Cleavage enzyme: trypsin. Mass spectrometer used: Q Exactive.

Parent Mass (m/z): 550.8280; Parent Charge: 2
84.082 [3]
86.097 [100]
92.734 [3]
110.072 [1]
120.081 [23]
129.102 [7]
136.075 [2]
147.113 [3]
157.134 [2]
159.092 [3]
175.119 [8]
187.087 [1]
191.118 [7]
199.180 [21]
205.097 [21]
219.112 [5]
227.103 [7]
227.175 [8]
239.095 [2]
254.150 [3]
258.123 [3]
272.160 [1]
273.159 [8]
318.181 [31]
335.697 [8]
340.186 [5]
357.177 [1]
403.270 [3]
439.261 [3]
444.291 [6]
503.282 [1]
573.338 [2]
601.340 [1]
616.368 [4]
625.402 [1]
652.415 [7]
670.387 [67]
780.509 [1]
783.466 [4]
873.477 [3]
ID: FGLIPELVGR 99%
PTMs: none | Formula: C52H85N13O13 | Calculated mass: 1099.6390 Da | Bonds covered: 6 of 9 | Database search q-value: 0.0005 | Neutral mass: 1099.641 Da | Order not fixed by the main ion series: F1-G2, L7-G9
Peaks accounted for: 86.10 (imm(L/I)), 120.08 (imm(F)), 175.12 (y1), 187.09 (b2-H2O), 199.18 (int LI-CO), 205.10 (b2), 227.10 (int PE), 227.18 (int LI), 318.18 (b3), 335.70 (y6++), 340.19 (int IPE), 444.29 (y4), 573.34 (y5), 670.39 (y6), 783.47 (y7)